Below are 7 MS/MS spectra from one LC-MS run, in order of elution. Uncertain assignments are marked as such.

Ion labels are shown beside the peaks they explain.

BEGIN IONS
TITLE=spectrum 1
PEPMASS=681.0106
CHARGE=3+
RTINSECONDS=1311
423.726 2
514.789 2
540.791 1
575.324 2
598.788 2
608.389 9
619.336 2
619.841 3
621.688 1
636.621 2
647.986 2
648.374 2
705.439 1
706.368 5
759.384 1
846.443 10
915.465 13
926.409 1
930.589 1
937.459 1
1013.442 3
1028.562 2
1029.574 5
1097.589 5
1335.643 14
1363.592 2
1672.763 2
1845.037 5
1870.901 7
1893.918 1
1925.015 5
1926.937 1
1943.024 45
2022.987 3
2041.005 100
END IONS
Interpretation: unidentified

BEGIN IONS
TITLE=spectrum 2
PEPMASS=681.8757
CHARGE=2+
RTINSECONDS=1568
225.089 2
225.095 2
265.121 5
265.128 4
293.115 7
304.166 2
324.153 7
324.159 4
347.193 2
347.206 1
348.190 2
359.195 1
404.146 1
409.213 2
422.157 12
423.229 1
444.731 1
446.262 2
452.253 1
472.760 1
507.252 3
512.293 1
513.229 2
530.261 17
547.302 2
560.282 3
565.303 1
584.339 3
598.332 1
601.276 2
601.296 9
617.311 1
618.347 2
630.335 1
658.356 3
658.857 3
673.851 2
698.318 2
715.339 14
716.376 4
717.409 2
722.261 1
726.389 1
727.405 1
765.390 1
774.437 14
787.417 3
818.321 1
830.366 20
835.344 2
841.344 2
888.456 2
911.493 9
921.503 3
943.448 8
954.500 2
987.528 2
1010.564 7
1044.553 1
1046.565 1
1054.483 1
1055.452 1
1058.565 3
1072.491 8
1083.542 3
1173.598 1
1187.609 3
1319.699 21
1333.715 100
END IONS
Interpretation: no reliable match

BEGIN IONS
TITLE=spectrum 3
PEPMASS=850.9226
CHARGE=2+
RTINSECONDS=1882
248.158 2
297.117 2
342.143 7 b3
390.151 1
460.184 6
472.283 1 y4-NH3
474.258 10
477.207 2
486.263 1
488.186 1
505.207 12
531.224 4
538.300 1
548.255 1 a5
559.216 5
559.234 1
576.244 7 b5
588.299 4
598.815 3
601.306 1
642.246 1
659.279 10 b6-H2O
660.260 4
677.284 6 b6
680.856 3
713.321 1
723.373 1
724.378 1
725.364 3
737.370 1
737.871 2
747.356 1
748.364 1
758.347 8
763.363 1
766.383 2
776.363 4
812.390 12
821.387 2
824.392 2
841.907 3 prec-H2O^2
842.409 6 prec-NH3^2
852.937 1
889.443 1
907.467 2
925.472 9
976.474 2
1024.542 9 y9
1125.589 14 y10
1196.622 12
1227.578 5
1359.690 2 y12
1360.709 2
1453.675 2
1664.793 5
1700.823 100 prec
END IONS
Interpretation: [Acetyl]-MPAFSTTAAEYVKSR
Match confidence: 0.30
Close rivals: none close

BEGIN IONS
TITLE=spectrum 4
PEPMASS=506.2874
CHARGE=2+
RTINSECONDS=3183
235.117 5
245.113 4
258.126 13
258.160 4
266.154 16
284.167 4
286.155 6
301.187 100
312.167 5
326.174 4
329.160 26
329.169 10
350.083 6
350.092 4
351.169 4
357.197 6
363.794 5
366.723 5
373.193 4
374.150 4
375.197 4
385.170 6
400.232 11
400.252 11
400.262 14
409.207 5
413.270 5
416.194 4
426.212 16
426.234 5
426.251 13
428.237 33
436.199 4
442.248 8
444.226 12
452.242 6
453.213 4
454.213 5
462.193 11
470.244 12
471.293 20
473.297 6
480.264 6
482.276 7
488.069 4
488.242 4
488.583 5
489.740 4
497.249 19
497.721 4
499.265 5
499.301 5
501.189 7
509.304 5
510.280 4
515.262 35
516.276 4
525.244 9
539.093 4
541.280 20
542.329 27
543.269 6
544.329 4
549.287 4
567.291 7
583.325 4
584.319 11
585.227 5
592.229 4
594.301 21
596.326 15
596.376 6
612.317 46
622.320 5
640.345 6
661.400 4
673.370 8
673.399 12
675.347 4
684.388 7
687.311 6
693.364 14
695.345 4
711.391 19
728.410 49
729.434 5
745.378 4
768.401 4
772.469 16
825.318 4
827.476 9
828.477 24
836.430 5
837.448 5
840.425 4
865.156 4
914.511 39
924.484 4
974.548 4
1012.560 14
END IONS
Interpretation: unknown

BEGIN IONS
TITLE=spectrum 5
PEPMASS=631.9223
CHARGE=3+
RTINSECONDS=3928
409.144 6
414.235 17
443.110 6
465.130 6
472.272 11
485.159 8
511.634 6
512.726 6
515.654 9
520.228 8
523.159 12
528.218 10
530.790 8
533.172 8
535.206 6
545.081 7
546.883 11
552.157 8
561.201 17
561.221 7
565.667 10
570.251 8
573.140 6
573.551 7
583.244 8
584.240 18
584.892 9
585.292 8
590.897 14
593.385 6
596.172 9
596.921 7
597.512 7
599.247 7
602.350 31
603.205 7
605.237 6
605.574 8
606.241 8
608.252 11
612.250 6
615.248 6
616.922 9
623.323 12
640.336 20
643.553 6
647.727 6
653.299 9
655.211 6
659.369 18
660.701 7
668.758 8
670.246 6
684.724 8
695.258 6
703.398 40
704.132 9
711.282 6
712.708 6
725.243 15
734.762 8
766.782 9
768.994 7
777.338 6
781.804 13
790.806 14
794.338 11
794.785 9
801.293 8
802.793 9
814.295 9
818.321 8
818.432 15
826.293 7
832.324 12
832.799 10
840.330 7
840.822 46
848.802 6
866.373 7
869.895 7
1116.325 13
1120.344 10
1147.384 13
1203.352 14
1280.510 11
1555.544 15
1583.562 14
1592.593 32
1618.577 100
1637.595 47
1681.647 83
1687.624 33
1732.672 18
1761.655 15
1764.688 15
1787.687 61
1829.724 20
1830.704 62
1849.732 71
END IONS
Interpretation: none found

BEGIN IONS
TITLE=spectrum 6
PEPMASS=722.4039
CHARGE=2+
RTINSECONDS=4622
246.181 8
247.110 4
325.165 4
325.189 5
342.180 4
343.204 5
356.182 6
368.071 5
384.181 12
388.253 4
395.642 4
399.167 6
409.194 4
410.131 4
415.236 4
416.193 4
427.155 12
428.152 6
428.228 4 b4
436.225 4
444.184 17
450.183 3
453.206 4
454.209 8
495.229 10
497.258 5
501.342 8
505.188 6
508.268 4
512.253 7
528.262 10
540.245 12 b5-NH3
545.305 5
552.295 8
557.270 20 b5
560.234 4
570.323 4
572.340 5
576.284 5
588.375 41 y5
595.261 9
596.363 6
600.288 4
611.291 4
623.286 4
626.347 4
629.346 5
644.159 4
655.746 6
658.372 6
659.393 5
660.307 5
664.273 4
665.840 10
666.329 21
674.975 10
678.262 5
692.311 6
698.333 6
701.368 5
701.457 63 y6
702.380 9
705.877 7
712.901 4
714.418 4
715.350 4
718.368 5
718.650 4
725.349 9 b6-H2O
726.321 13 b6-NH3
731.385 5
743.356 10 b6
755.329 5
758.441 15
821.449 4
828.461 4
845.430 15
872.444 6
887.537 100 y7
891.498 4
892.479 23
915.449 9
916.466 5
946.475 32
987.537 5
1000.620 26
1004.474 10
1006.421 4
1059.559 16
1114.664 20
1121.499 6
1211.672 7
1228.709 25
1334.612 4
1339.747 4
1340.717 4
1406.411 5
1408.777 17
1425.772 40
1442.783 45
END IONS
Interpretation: AERAEWIEAIKK
Match confidence: 0.35
Close rivals: none close

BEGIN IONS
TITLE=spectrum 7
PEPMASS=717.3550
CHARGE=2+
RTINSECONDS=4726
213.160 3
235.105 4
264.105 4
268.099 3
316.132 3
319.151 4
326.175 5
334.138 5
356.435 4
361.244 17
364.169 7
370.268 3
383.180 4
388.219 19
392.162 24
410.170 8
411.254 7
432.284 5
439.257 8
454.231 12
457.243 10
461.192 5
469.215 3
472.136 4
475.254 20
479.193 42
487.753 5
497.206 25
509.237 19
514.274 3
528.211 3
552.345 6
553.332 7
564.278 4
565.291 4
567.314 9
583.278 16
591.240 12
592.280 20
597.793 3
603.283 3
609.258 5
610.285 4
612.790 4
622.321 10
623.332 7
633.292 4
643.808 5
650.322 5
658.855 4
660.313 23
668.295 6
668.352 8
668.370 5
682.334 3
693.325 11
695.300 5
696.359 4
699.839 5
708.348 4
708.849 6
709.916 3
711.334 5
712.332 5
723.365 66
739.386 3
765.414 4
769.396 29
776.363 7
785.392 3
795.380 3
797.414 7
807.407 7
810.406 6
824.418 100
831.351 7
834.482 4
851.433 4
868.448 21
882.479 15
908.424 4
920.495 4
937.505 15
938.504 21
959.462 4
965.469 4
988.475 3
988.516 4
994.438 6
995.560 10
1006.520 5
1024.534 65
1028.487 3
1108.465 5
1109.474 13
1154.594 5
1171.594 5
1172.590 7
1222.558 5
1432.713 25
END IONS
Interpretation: unassigned

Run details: This one is from Homo sapiens. The sample: material: cerebral cortex; clinical group: Alzheimer disease; extract: sarkosyl-insoluble fraction. The protease used was trypsin. Recorded on timsTOF Pro.